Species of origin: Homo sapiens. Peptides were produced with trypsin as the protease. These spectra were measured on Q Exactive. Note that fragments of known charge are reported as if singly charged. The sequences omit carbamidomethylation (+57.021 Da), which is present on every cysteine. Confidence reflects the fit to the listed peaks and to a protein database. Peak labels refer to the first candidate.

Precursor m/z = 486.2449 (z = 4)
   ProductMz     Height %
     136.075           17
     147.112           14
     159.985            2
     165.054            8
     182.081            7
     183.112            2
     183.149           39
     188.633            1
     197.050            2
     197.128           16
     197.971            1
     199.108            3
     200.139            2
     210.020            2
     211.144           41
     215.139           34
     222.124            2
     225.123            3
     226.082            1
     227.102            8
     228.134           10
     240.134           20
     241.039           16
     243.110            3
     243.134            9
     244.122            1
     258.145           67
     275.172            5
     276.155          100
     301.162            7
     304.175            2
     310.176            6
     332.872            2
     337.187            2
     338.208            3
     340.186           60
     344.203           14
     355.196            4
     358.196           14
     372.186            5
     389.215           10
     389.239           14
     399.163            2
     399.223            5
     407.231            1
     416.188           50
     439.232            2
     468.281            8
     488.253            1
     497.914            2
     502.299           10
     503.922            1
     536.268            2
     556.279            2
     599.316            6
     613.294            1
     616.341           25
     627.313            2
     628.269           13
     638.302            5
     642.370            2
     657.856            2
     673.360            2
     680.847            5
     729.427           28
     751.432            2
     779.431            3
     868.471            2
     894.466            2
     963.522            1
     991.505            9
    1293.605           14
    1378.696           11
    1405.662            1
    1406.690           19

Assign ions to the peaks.
- 136.075: immonium Y
- 182.081: y1
- 301.162: b3
- 310.176: y2
- 399.163: b4-NH3
- 416.188: b4
- 536.268: y4
- 628.269: b6
- 638.302: b12-H2O++
- 657.856: y11++
- 1293.605: b12
- 1378.696: a13
- 1406.690: b13

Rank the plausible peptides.
- SGRDPN(deam)HFRPAGLPEKY, high, 98%

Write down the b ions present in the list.
b3, b4, b6, b12 and b13.

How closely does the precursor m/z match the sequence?
Computed m/z 486.2446, giving +0.6 ppm error.

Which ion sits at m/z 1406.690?
m/z 1406.690, ion b13, the first 13 residues (SGRDPNHFRPAGL), charge 1+.